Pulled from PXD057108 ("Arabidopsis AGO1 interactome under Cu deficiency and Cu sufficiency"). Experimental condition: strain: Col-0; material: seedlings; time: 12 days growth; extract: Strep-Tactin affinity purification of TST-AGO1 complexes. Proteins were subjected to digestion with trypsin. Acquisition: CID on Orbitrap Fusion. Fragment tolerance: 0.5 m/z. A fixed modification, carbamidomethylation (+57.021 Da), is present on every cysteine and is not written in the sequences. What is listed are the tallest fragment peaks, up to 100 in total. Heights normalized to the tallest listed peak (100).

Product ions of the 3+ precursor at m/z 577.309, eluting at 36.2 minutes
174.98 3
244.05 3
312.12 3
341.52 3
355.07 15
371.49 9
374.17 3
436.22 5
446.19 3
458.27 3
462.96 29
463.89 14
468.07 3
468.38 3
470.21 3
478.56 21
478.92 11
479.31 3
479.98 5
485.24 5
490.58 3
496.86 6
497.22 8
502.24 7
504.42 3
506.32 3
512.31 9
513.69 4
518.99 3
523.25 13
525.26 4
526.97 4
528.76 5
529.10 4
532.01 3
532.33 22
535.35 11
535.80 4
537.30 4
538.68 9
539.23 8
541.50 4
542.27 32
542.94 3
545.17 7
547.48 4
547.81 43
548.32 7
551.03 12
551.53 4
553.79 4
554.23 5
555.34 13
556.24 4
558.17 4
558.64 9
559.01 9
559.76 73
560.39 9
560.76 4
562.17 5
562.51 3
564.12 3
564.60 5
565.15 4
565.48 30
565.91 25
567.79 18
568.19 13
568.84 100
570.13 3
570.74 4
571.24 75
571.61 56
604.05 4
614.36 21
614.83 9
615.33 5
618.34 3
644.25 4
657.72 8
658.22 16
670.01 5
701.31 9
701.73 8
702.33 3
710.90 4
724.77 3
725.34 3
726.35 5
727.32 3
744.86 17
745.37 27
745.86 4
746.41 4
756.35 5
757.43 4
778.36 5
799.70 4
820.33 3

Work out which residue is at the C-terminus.
Arginine, R.

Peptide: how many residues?
The peptide is 16 residues long.

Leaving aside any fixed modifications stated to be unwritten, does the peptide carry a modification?
No, nothing to report.

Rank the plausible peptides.
QLSSSASLPLKEDQAR
Conf.: 0.99
Next best: none

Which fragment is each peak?
374.17 = y3, 478.92 = y8++, 535.35 = y9++, 547.81 = b11-H2O++, 571.24 = parent-H2O+++, 614.36 = y11++, 618.34 = y5, 658.22 = y12++, 701.31 = y13++, 745.37 = y14++

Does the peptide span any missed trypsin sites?
Missed cleavage count: 1; located after K11.

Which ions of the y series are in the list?
y3, y5, y8, y9, y11, y12, y13 and y14.

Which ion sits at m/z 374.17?
m/z 374.17 is identified as y3, representing the last 3 residues (QAR), charge 1+.